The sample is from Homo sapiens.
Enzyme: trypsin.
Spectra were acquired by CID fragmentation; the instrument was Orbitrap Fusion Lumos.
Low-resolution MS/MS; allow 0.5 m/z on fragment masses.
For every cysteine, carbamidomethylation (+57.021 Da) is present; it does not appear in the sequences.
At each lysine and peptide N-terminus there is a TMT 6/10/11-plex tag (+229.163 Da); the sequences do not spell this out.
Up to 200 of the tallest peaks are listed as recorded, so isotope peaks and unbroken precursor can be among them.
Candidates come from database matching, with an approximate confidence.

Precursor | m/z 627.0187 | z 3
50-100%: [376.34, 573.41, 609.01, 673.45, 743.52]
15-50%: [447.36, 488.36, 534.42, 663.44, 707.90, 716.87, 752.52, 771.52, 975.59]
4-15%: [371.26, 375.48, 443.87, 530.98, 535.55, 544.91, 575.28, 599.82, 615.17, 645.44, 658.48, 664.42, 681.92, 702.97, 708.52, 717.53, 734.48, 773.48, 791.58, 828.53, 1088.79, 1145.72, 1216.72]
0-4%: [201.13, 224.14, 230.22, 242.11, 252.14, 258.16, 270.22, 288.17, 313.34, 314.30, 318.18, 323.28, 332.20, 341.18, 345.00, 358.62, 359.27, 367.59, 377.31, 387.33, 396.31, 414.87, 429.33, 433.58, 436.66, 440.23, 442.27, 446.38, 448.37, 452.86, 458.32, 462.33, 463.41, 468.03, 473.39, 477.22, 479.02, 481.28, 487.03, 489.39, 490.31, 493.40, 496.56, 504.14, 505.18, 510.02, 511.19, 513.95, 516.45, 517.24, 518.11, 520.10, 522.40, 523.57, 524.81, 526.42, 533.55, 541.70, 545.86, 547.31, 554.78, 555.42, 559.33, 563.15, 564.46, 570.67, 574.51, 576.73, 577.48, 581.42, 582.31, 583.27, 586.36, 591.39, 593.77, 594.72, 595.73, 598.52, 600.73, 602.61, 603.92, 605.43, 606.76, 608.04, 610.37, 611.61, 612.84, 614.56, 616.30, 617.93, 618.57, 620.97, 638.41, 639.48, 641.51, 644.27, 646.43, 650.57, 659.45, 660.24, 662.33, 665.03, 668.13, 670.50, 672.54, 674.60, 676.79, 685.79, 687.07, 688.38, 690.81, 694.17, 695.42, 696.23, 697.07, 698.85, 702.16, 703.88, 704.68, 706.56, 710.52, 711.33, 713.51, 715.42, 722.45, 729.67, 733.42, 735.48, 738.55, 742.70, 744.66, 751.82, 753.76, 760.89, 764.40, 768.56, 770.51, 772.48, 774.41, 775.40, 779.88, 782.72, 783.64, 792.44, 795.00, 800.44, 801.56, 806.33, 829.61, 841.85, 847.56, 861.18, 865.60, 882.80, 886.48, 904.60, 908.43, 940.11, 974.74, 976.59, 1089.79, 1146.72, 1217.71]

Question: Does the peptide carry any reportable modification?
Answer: Yes; oxidation on M6.

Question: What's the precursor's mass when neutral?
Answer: From (m/z − 1.00728) × 3 we get 1878.034 Da.

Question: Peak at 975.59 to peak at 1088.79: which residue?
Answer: The residue mass of leucine or isoleucine (L/I) is 113.08, which matches the gap of 113.20.

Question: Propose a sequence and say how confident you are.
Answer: EWLLGM[+15.9949]LGAESAK (99%)

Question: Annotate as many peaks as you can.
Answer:
m/z 376.34: y(1)
m/z 447.36: y(2)
m/z 534.42: y(3)
m/z 663.44: y(4)
m/z 734.48: y(5)
m/z 791.58: y(6)
m/z 396.31: y(6)^2+
m/z 452.86: y(7)^2+
m/z 554.78: y(9)^2+
m/z 611.61: y(10)^2+
m/z 658.48: b(3)
m/z 771.52: b(4)
m/z 828.53: b(5)
m/z 975.59: b(6)
m/z 488.36: b(6)^2+
m/z 1088.79: b(7)
m/z 544.91: b(7)^2+
m/z 1145.72: b(8)
m/z 573.41: b(8)^2+
m/z 1216.72: b(9)
m/z 609.01: b(9)^2+
m/z 673.45: b(10)^2+
m/z 716.87: b(11)^2+
m/z 429.33: y(2)-H2O
m/z 516.45: y(3)-H2O
m/z 645.44: y(4)-H2O
m/z 773.48: y(6)-H2O
m/z 387.33: y(6)-H2O^2+
m/z 443.87: y(7)-H2O^2+
m/z 707.90: b(11)-H2O^2+
m/z 743.52: b(12)-H2O^2+ or a(4)
m/z 377.31: y(1) M+1
m/z 448.37: y(2) M+1
m/z 535.55: y(3) M+1
m/z 646.43: y(4)-H2O M+1
m/z 659.45: b(3) M+1
m/z 735.48: y(5) M+1
m/z 772.48: b(4) M+1
m/z 774.41: y(6)-H2O M+1
m/z 792.44: y(6) M+1
m/z 829.61: b(5) M+1
m/z 976.59: b(6) M+1
m/z 1089.79: b(7) M+1
m/z 1146.72: b(8) M+1
m/z 1217.71: b(9) M+1

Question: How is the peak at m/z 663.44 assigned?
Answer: m/z 663.44 represents y(4), namely the last 4 residues (ESAK), charge 1+.